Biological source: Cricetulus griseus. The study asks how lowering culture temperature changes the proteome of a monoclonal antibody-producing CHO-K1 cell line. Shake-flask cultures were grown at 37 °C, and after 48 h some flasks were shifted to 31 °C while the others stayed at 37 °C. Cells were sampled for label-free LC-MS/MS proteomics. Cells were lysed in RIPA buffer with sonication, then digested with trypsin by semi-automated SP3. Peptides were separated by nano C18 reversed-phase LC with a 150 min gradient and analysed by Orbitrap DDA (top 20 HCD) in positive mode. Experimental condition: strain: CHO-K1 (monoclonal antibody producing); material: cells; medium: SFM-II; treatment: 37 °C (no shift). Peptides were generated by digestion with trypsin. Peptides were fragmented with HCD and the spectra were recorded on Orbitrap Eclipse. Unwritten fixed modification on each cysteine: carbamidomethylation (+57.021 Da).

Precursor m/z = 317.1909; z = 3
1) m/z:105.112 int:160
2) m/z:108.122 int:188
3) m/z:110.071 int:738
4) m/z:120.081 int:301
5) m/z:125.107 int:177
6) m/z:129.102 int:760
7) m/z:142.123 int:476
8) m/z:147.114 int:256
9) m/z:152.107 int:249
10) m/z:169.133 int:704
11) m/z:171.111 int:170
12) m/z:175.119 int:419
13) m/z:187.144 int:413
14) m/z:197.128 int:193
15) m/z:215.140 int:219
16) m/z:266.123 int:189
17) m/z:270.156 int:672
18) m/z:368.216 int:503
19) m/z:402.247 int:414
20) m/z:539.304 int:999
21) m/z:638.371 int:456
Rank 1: LTPVHQVR (very high)
Modifications: none; Precursor mass error: +0.4 ppm; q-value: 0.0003; Residues whose order the peaks leave open: L1-T2, Q6-V7
Assigned peaks: {"imm H": 110.071, "y1": 175.119, "a2": 187.144, "b2-H2O": 197.128, "b2": 215.140, "internal HQ": 266.123, "y4(2+)": 270.156, "y6(2+)": 368.216, "y3": 402.247, "y4": 539.304, "y5": 638.371}